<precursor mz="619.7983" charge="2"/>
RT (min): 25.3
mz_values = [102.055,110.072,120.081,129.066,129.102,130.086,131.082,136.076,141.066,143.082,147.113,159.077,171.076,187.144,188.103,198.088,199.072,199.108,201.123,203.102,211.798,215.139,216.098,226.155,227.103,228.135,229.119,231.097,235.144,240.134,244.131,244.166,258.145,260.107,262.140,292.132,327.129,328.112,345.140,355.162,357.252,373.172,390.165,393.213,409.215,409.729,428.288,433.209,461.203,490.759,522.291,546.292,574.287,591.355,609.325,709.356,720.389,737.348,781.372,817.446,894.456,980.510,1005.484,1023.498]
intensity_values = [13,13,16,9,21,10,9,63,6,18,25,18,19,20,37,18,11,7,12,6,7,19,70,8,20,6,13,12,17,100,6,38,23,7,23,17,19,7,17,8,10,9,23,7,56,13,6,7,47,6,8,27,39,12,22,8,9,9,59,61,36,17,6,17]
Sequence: NTEIGDSIFDK
Assignment confidence: firm, 99%
Also possible: none found
Molecular formula: C53H83N13O21
Calculated monoisotopic mass: 1237.5826 Da
Bond coverage: 7 of 10
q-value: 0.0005
From protein: Phosphoglycerate kinase (PGK1, P00560)
Measured neutral mass: 1237.582 Da
Fragment assignments: y1 at 147.11, y2 at 262.14, y4 at 522.29, y5 at 609.33, y7 at 781.37, y8 at 894.46, y9 at 1023.50, b2 at 216.10, b3 at 345.14, y1-H2O at 129.10, y1-NH3 at 130.09, y2-H2O at 244.13, y9-H2O at 1005.48, b2-H2O at 198.09, b2-NH3 at 199.07, b3-H2O at 327.13, b3-NH3 at 328.11, a2 at 188.10, int(IGDS) at 373.17, Imm-E at 102.06, Imm-F at 120.08

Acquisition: This one is from Saccharomyces cerevisiae. Experimental condition: material: affinity-purified protein complexes from cell lysate; medium: YPD rich medium; time: grown to OD600 1.0; extract: anti-FLAG or IgG bead affinity purification, on-bead trypsin digest. Cleaved with trypsin. Tandem mass spectra were obtained on Q Exactive HF by means of HCD fragmentation.